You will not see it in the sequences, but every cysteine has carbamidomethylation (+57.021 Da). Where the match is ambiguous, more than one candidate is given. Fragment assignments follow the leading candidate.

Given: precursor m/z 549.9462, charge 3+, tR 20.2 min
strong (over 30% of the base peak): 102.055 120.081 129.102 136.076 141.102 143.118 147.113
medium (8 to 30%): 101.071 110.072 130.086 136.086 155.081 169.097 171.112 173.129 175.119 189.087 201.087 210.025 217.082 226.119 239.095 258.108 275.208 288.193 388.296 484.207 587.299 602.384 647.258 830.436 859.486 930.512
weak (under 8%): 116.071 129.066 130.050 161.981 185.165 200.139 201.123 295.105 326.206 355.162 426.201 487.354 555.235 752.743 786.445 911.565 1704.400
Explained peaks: 101.071: immonium Q | 102.055: immonium E | 129.102: y1-18 | 130.086: y1-17 | 136.076: immonium Y | 141.102: a2 | 147.113: y1 | 169.097: b2 | 226.119: b3 | 258.108: internal-GAE | 275.208: y2 | 355.162: internal-PGAE | 388.296: y3 | 426.201: b5 | 484.207: internal-PGAEE | 487.354: y4 | 555.235: b6 | 602.384: y5 | 859.486: y7 | 930.512: y8
Putative IDs:
* APGAEEYAQ[+0.9840]QDVLKK | low
* APGAEEYAQQ[+0.9840]DVLKK | low
Same sequence; the site is what is uncertain.
From protein: 2',3'-cyclic-nucleotide 3'-phosphodiesterase (CNP, P09543); Taxon: Homo sapiens; Precursor neutral mass: 1646.817 Da

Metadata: Species: Homo sapiens. Brain homogenized in SDS buffer, ultracentrifuged; pellet solubilized in formic acid; reduced, alkylated, trypsin digested; ERLIC (amine column) fractionation into ~26 fractions; nano C18 LC on Q Exactive, data-dependent HCD top10. The sample: run type: fraction series; material: post-mortem brain tissue; clinical group: dementia; fraction: ERLIC fraction 19. For digestion, trypsin was used. Fragmentation was done with HCD.